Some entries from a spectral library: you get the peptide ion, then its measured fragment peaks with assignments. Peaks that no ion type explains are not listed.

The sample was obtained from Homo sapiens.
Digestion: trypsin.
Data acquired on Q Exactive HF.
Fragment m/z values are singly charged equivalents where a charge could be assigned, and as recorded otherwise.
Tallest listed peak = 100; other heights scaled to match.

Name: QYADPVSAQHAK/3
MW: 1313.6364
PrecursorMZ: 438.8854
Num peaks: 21
101.071 12 a1
110.072 28 imm H
129.102 68 y1-H2O
130.086 24 y1-NH3
136.076 24 imm Y
147.113 46 y1
201.123 37 y2-NH3
240.134 18 int(VSA-H2O)
258.144 6 int(VSA)
275.102 7 b2-NH3
321.172 5 y6²⁺
355.209 14 y3
424.193 8 int(SAQH)
460.182 35 b4-H2O
478.192 9 b4
554.304 13 y5
557.235 24 b5-H2O
575.246 11 b5
641.336 100 y6
740.404 8 y7
837.457 36 y8
Posterior probability: 99%

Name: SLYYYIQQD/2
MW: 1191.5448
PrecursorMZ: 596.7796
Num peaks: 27
101.071 37 imm Q
134.045 20 y1
136.076 100 imm Y
173.128 99 a2
201.123 47 b2
242.150 10 int(IQ)
244.093 46 y2-H2O
245.077 40 y2-NH3
249.160 15 int(LY-CO)
257.124 9 int(QQ)
262.103 36 y2
277.154 12 int(LY)
299.139 26 int(YY-CO)
327.134 47 int(YY)
346.176 17 b3-H2O
364.186 43 b3
372.151 31 y3-H2O
373.135 21 y3-NH3
390.161 10 y3
405.213 10 int(YIQ)
440.218 5 int(LYY)
490.197 29 int(YYY)
499.255 8 a4
509.239 21 b4-H2O
527.250 18 b4
672.301 8 b5-H2O
690.313 9 b5
Posterior probability: 99%